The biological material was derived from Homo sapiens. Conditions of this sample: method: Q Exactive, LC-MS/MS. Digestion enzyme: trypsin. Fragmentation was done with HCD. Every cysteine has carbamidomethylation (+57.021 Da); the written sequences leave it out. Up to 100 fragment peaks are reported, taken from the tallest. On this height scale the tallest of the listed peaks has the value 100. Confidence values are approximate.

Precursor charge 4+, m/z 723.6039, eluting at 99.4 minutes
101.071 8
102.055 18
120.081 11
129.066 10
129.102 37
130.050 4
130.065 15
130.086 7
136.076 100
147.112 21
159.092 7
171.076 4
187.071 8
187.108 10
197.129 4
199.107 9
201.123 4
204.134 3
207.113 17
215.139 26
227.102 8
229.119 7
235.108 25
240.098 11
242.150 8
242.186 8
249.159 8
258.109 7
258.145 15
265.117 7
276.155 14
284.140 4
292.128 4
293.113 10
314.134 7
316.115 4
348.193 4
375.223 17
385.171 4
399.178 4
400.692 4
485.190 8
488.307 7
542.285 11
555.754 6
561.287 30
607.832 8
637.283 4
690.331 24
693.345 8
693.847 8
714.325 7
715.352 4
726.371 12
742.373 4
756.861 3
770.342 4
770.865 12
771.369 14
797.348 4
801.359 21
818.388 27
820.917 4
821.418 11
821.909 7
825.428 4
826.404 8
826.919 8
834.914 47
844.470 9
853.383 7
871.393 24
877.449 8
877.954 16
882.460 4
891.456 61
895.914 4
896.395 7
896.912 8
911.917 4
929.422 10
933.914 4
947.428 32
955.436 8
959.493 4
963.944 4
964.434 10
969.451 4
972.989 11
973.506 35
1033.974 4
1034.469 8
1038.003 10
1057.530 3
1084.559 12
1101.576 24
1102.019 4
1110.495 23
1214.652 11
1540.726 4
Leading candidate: KLPEEEVESSRTPWLYEQEGEVEK
Estimated confidence: high, 99%
Mods: none; Formula: C127H195N31O46; Monoisotopic mass: 2890.3872 Da; Precursor error: -0.3 ppm; Neutral mass: 2890.386 Da
Annotation: Imm-Q = 101.071, Imm-E = 102.055, y1-H2O = 129.102, y1-NH3 = 130.086, Imm-Y = 136.076, y1 = 147.112, Imm-W = 159.092, int(EG) = 187.071, int(TP) = 199.107, int(EV-CO) = 201.123, int(PE) = 227.102, int(EV) = 229.119, int(EQ-H2O) = 240.098, b2 = 242.186, int(EQ) = 258.109, y2-H2O = 258.145, int(YE-CO) = 265.117, y2 = 276.155, int(PW) = 284.140, int(YE) = 293.113, int(EGE) = 316.115, y3 = 375.223, y7-H2O++ = 400.692, int(PEEE) = 485.190, y9++ = 555.754, y5 = 561.287, y6 = 690.331, b12++ = 693.345, b12++ iso1 = 693.847, b6 = 726.371, y7-NH3 = 801.359, y7 = 818.388, b7 = 825.428, b14-NH3++ = 826.404, b14++ = 834.914, b15-H2O++ = 882.460, b15++ = 891.456, y8-H2O = 929.422, y8 = 947.428, b16++ = 972.989, y9 = 1110.495